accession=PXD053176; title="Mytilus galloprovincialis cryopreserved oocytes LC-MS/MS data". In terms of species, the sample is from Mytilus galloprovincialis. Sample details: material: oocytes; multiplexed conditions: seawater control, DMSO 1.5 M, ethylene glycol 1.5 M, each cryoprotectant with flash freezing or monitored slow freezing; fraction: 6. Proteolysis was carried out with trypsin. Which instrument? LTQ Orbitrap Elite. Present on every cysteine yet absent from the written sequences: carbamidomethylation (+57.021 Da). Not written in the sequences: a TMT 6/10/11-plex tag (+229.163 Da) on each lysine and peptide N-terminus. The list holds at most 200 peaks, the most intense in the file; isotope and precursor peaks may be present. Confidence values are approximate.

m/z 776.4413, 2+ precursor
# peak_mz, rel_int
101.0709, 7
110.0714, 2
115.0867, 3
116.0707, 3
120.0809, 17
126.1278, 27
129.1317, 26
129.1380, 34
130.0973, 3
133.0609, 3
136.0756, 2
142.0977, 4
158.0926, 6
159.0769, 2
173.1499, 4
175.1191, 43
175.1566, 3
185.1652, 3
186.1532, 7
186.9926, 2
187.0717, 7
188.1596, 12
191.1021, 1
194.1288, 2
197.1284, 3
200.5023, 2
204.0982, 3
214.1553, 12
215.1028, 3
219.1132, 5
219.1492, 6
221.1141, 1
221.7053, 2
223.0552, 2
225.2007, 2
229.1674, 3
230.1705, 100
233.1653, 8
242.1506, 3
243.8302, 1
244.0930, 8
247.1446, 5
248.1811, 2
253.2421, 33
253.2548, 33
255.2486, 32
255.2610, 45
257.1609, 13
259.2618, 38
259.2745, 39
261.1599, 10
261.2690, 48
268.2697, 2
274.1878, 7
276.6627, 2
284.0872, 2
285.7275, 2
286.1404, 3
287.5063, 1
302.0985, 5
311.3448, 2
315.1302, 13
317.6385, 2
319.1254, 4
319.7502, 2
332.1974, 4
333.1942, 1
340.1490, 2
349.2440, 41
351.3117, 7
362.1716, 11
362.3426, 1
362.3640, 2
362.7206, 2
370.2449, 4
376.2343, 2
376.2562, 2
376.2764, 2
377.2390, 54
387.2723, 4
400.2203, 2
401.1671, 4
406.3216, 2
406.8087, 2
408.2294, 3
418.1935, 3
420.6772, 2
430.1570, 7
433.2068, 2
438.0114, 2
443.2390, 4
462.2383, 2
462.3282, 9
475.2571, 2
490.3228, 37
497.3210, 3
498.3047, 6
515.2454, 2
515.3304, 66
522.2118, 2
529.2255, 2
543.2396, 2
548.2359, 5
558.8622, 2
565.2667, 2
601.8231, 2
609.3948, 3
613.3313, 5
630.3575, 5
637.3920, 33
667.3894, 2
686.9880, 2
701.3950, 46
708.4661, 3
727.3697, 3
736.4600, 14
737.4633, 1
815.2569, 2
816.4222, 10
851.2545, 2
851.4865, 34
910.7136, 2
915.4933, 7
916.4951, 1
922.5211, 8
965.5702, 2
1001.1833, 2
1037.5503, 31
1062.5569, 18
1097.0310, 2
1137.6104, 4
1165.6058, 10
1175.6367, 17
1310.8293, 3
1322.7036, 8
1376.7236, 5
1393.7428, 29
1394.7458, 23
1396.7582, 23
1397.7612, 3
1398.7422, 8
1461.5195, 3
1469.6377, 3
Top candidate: FIFVDADQIVR [firm, 99%]
Formula: C70[13C]4H115N16[15N]O19
Calculated mass: 1550.8660 Da
Precursor mass error: +1.3 ppm
Bonds covered: 10 of 10
Protein match: UDP-glucose:glycoprotein glucosyltransferase (MGAL_10B055210, A0A8B6CDP2)
Stretches of unproven order: none
Fragment annotation:
230.1705,tag ion
515.3304,y4
377.2390,b1
701.3950,y6
175.1191,y1
349.2440,a1
490.3228,b2
129.1380,reporter
851.4865,b5
637.3920,b3
1037.5503,b7
126.1278,reporter
129.1317,reporter
1062.5569,y9
120.0809,imm F
1175.6367,y10
736.4600,b4
315.1302,internal ADQ
257.1609,y2-17
214.1553,internal QI-28
362.1716,internal FVD
816.4222,y7
261.1599,internal IF
1165.6058,b8
462.3282,a2
244.0930,internal DQ
233.1653,internal IF-28
922.5211,b6
187.0717,internal DA
274.1878,y2
915.4933,y8
101.0709,imm Q
430.1570,internal DADQ
158.0926,y1-17
219.1492,internal FV-28
498.3047,y4-17
613.3313,y5-17
247.1446,internal FV
302.0985,internal DAD
630.3575,y5
387.2723,y3
1137.6104,a8
370.2449,y3-17
401.1671,internal VDAD
242.1506,internal QI
497.3210,y4-18
708.4661,a4
215.1028,internal VD
286.1404,internal VDA
609.3948,a3
475.2571,internal IFVD
159.0769,internal DA-28
433.2068,internal FVDA
916.4951,y8 isotope
737.4633,b4 isotope